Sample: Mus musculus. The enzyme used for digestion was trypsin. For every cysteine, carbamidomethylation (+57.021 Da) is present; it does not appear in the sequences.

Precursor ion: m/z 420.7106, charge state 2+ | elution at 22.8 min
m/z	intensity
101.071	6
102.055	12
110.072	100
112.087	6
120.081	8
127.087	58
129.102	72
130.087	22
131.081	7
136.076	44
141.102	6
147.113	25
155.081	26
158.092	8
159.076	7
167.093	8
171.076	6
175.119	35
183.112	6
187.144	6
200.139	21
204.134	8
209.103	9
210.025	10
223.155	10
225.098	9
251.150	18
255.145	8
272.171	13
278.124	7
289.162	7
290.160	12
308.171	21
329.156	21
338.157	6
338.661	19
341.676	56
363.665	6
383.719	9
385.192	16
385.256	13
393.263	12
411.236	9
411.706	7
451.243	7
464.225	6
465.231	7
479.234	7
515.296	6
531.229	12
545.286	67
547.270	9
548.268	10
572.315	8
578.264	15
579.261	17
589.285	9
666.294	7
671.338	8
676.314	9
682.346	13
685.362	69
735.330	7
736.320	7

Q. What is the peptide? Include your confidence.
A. ASHCLPR 0.99

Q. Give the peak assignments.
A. imm H 110.072 | imm R-NH3 112.087 | a2 131.081 | y1-NH3 158.092 | b2 159.076 | y1 175.119 | y2-NH3 255.145 | y2 272.171 | b3-H2O 278.124 | y5²⁺ 341.676 | y6²⁺ 385.192 | y3 385.256 | parent-H2O²⁺ 411.706 | y4 545.286 | y5 682.346

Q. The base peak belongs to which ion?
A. Ion: imm H. m/z: 110.072. Corresponds to the immonium ion of histidine.